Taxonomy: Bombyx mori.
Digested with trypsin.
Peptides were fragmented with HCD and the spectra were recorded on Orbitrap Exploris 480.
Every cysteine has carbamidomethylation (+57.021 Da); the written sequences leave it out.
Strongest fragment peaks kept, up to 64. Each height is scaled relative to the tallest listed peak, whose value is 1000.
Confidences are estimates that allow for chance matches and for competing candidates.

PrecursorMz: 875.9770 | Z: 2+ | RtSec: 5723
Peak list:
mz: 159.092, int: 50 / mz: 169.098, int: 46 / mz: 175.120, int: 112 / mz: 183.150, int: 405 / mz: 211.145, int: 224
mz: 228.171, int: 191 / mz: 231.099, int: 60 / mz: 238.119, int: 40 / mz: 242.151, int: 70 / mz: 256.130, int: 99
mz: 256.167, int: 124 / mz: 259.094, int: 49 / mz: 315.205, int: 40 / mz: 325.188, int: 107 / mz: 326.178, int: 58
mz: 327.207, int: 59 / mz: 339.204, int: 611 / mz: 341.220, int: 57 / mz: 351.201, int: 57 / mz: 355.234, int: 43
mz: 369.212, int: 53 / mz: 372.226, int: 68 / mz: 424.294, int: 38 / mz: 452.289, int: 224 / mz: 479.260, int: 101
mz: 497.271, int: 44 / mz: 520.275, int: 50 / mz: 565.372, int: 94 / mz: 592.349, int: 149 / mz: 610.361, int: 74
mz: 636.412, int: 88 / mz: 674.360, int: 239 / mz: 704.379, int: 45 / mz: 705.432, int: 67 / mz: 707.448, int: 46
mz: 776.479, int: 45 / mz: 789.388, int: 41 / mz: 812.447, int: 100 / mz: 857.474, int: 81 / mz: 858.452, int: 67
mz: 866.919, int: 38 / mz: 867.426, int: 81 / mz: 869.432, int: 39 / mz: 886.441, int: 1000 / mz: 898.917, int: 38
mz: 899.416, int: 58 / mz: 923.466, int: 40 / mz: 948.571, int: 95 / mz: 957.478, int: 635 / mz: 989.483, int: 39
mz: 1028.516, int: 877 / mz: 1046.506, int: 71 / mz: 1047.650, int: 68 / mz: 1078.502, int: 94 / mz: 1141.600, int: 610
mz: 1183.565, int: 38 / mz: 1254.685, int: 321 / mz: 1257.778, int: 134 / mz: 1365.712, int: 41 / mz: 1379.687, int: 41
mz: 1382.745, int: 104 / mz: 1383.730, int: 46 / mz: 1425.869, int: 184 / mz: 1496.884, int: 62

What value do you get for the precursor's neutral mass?
That works out to 1749.939 Da: (m/z − 1.00728) × 2.

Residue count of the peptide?
It has 19 residues.

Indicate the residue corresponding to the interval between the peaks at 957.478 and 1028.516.
The interval measures 71.038 and matches alanine (A), residue mass 71.037.

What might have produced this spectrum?
#1 SAPLQLLAAPDAAAAASGR - 99%

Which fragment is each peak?
169.098 is AP internal; 175.120 is y1; 183.150 is PL-CO internal; 211.145 is PL internal; 238.119 is b3-H2O; 242.151 is LQ internal; 256.130 is b3; 256.167 is LAA internal; 339.204 is PLQ internal; 341.220 is a4; 351.201 is b4-H2O; 355.234 is LQL internal; 369.212 is b4; 452.289 is PLQL internal; 479.260 is b5-H2O; 497.271 is b5; 565.372 is PLQLL internal; 592.349 is b6-H2O; 610.361 is b6; 636.412 is PLQLLA internal; 674.360 is y8; 705.432 is b7-H2O; 789.388 is y9; 886.441 is y10; 957.478 is y11; 1028.516 is y12; 1141.600 is y13; 1254.685 is y14; 1365.712 is y15-NH3; 1382.745 is y15

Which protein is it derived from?
Uncharacterized protein (A0A8R2C9N6), residues 986 to 1004.

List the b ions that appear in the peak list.
b3, b4, b5 and b6.